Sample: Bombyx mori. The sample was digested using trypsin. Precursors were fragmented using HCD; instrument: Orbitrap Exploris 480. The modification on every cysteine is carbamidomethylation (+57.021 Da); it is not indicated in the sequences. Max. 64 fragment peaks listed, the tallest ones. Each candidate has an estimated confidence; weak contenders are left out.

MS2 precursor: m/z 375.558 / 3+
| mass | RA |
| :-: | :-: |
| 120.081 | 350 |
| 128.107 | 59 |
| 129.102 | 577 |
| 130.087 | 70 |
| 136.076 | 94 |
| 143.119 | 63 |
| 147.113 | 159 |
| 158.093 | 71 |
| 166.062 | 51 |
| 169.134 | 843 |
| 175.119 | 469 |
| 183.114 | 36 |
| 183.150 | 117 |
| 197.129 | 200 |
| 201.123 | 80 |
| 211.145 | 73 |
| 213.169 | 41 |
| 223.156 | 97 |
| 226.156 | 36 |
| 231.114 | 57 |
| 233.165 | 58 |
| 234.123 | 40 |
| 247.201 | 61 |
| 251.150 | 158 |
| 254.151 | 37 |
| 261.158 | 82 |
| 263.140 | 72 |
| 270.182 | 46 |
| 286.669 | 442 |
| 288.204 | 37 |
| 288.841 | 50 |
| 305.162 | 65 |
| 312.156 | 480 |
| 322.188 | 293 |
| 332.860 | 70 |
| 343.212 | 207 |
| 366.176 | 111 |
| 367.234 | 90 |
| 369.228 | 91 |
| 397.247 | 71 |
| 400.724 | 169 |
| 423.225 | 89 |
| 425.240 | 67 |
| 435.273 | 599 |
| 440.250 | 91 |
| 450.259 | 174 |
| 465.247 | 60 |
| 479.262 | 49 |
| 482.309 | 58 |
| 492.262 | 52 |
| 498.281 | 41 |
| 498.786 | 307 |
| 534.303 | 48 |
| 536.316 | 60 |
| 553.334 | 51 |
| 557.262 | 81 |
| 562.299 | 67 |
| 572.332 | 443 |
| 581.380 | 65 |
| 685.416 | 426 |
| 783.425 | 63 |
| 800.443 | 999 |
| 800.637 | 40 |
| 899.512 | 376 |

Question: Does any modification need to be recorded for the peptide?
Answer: No, none.

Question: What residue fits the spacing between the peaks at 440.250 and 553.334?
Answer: The separation is 113.084, consistent with leucine or isoleucine (L/I) at residue mass 113.084.

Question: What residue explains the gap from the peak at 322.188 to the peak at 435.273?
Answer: The residue mass of leucine or isoleucine (L/I) is 113.084, which matches the gap of 113.085.

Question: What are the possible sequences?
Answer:
1. KPVDLHIFR [0.99]

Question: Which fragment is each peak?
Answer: F immonium = 120.081, y1-NH3 = 158.093, internal PV-CO = 169.134, y1 = 175.119, internal PV = 197.129, internal LH-CO = 223.156, b2 = 226.156, internal IF-CO = 233.165, internal LH = 251.150, internal IF = 261.158, y4 2+ = 286.669, y2-NH3 = 305.162, internal PVD = 312.156, y2 = 322.188, y8 3+ = 332.860, y5 2+ = 343.212, internal DLH = 366.176, y6 2+ = 400.724, b4-NH3 = 423.225, internal PVDL = 425.240, y3 = 435.273, b4 = 440.250, y7 2+ = 450.259, internal VDLH = 465.247, internal DLHI = 479.262, y8 2+ = 498.786, b5 = 553.334, internal PVDLH = 562.299, y4 = 572.332, y5 = 685.416, y6 = 800.443, y7 = 899.512